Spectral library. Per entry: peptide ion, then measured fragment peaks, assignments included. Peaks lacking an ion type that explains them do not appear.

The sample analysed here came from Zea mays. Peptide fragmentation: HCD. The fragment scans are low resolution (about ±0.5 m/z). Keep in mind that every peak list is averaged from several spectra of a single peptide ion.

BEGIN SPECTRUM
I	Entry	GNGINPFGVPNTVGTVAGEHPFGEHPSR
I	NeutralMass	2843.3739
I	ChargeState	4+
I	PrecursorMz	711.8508
• 172.14 | 7 b2
• 175.18 | 7 y1
• 212.19 | 18 b3-NH3
• 229.17 | 14 b3
• 245.22 | 7 y2-NH3
• 313.24 | 13 y5++
• 324.24 | 7 b4-H2O
• 359.29 | 21 y3
• 439.29 | 7 b5-NH3
• 463.78 | 8 y8++
• 496.36 | 18 y4
• 532.37 | 8 y9++
• 661.06 | 35 y12++
• 663.85 | 9 y19+++
• 682.47 | 10 y6 or b7-H2O
• 761.10 | 14 y14++
• 780.67 | 19 y15-H2O++
• 789.67 | 100 y15++
• 829.62 | 13 y7 or b25+++
• 856.55 | 21 b9
• 857.55 | 8 b9 isotope
• 880.73 | 8 y17-H2O++
• 889.72 | 15 y17++
• 908.58 | 10 y8-H2O
• 926.54 | 74 y8
• 927.56 | 29 y8 isotope
• 946.80 | 10 y18++
• 986.31 | 26 y19-H2O++
• 995.29 | 33 y19++
• 1063.62 | 18 y9
• 1064.62 | 10 y9 isotope
• 1249.66 | 11 y11
• 1320.67 | 10 y12
END SPECTRUM
Confidence: firm